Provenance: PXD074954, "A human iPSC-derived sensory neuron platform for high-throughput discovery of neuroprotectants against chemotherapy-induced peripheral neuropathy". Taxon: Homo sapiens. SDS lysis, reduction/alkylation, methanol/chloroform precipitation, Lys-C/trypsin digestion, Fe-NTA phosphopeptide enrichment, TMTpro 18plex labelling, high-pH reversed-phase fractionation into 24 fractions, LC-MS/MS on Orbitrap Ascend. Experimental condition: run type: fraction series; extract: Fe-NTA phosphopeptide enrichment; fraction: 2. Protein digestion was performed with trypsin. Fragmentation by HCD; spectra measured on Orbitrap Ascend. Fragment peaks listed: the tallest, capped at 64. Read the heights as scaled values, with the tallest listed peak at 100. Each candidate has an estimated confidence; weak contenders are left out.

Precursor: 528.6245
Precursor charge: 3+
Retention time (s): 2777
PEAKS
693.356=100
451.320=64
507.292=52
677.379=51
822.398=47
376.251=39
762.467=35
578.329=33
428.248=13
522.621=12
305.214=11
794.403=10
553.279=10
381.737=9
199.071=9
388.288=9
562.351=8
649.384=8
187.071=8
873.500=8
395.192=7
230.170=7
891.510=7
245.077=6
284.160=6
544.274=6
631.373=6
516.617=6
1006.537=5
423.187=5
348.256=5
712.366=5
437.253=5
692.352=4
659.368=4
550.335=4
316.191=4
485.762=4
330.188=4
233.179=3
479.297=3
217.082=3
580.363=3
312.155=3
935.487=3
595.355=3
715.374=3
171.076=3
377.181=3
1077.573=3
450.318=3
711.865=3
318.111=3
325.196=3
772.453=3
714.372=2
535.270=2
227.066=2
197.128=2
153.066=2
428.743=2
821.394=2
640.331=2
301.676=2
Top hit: (tmtpro)-AMADELS(-h2o)EK(tmtpro)
Conf.: 90%
Not ruled out: none
Formula: C56[13C]14H116N12[15N]4O22S
Error: -0.3 ppm
Bonds covered: 8 of 8
Species: Homo sapiens
Measured neutral mass: 1582.852 Da
Identified fragments: 171.076 int(S(-h2o)E-CO); 187.071 int(AD); 199.071 int(S(-h2o)E); 217.082 int(DE-CO); 227.066 int(DE-H2O); 245.077 int(DE); 305.214 cleaved tag; 312.155 int(ELS(-h2o)); 316.191 y3-H2O++; 318.111 int(MAD); 325.196 y3++; 348.256 a1+; 376.251 b1+; 381.737 y4++; 437.253 y5-H2O++; 451.320 y1+; 479.297 a2+; 507.292 b2+; 522.621 prec-H2O+++; 550.335 a3+; 562.351 y2-H2O+; 578.329 b3+; 580.363 y2+; 631.373 y3-H2O+; 649.384 y3+; 693.356 b4+; 762.467 y4+; 794.403 a5+; 822.398 b5+; 873.500 y5-H2O+; 891.510 y5+; 935.487 b6+; 1006.537 y6+; 1077.573 y7+